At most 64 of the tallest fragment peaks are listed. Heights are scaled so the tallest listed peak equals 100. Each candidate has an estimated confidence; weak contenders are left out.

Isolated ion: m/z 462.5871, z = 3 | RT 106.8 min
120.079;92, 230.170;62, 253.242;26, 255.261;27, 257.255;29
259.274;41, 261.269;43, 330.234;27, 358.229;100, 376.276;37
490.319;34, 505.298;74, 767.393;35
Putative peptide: [+229.1629]-QFFDENK[+229.1629]
Chance of being right: 99%
Theoretical neutral mass: 1384.7393 Da; Share of listed intensity explained: 74%; Bonds covered: 5 of 6; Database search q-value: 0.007; Residues the ladder does not order: F3-D4
Fragment matches: 120.079 -> imm(F), 230.170 -> intact tag, 330.234 -> a_1, 358.229 -> b_1, 376.276 -> y_1, 490.319 -> y_2, 505.298 -> b_2, 767.393 -> b_4

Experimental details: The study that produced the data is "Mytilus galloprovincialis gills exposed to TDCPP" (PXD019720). Sample organism: Mytilus galloprovincialis. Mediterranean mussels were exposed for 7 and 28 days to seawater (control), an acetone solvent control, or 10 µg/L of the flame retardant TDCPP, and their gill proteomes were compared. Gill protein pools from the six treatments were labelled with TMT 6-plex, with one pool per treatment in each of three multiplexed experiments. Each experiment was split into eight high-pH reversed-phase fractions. The sample: run type: fraction series; material: gills; mixed conditions: control, solvent control (acetone) and TDCPP 10 µg/L at 7 and 28 days; extract: high pH reversed-phase peptide fraction; fraction: fraction 4. The protease used was trypsin. Instrument | LTQ Orbitrap Elite.